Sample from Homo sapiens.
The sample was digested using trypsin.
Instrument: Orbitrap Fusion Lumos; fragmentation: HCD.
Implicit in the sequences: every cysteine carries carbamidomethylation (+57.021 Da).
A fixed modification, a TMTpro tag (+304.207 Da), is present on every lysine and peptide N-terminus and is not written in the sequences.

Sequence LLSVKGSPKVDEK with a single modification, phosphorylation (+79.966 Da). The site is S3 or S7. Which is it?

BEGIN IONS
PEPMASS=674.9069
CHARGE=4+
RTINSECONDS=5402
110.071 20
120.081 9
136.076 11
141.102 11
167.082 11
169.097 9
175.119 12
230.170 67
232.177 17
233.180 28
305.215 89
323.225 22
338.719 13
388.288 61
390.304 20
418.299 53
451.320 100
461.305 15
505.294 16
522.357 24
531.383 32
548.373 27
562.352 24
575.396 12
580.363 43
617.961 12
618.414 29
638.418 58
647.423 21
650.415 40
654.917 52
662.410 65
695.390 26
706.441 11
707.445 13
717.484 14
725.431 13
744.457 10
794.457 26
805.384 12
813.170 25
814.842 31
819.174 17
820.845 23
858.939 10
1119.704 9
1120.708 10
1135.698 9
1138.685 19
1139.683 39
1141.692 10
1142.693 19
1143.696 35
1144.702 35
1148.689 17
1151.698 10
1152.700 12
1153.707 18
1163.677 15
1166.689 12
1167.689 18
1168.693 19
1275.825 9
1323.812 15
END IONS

Position of the modification: S7. Written out: LLSVKGS[Phospho]PKVDEK. S7 fits b5++ at 575.396, b3 at 618.414 and b4 at 717.484; the alternative, S3, fails to.

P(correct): 99%
Explained peaks:
| m/z | ion |
|---|---|
| 451.320 | y1 +K |
| 580.363 | y2 +E |
| 695.390 | y3 +D |
| 794.457 | y4 +V |
| 1323.812 | y6 +PK |
| 662.410 | y6++ |
| 418.299 | b1 +L |
| 531.383 | b2 +L |
| 618.414 | b3 +S |
| 717.484 | b4 +V |
| 575.396 | b5++ +K |
| 562.352 | y2-H2O |
| 725.431 | y8-H3PO4++ |
| 1275.825 | b7-H3PO4 |
| 638.418 | b7-H3PO4++ |
| 390.304 | a1 |
| 650.415 | precursor-H3PO4++++ |
| 744.457 | int. PKVD |
| 305.215 | whole tag |